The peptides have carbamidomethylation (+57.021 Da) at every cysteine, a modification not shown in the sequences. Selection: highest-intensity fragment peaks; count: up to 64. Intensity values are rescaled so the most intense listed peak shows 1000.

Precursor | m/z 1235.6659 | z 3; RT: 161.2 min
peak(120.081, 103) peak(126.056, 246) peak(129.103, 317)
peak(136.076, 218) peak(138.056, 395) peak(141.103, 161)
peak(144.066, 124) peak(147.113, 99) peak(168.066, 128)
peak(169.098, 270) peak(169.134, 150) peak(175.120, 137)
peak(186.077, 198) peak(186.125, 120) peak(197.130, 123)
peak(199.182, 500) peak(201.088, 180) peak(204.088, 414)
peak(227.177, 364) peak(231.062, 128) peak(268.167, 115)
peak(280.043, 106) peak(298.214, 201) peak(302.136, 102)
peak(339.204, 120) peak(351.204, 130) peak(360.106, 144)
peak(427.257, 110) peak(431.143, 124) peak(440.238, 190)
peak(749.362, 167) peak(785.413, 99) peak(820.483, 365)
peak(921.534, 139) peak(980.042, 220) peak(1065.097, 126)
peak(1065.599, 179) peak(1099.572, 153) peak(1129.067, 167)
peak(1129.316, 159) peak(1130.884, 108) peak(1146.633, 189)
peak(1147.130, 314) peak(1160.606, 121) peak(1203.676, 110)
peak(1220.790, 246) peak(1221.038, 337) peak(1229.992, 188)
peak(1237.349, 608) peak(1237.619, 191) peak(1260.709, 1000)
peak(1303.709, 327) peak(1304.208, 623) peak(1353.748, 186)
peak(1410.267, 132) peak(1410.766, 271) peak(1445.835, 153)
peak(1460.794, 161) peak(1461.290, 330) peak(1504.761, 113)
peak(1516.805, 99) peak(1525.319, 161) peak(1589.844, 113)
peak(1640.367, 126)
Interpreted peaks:
175.12 → y1
440.24 → y4
820.48 → y8
921.53 → y9
1260.71 → y12
1445.84 → y14
980.04 → y19++
1065.10 → y21++
1146.63 → y22++
1303.71 → y25++
1410.27 → y27++
1460.79 → y28++
227.18 → b2
298.21 → b3
427.26 → b4
785.41 → b7
1099.57 → b10
199.18 → a2
1229.99 → prec-NH3+++
268.17 → internal PVA
302.14 → internal AET
136.08 → Y immonium
1065.60 → y21++ isotope
1147.13 → y22++ isotope
1304.21 → y25++ isotope
1410.77 → y27++ isotope
1461.29 → y28++ isotope
Proposed peptide: IIAETEQTNVSNIYAVGDVLEGKPELTPVAIHAGR (0.90)
Formula: C163H266N44O54; Monoisotopic mass: 3703.9421 Da; Backbone bonds with an ion: 15 of 34; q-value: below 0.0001; Residues whose order the peaks leave open: T5-Q7, N9-V10, S11-I13, A15-V16, G17-E21, G22-K23, P24-L26, P28-I31, H32-G34

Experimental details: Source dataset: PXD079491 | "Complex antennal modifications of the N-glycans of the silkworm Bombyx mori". The sample analysed here came from Bombyx mori. Sample conditions: extract: HILIC glycopeptide enrichment, trypsin in-solution digest. Protease used: trypsin. Spectra from Q Exactive HF, fragmentation method HCD.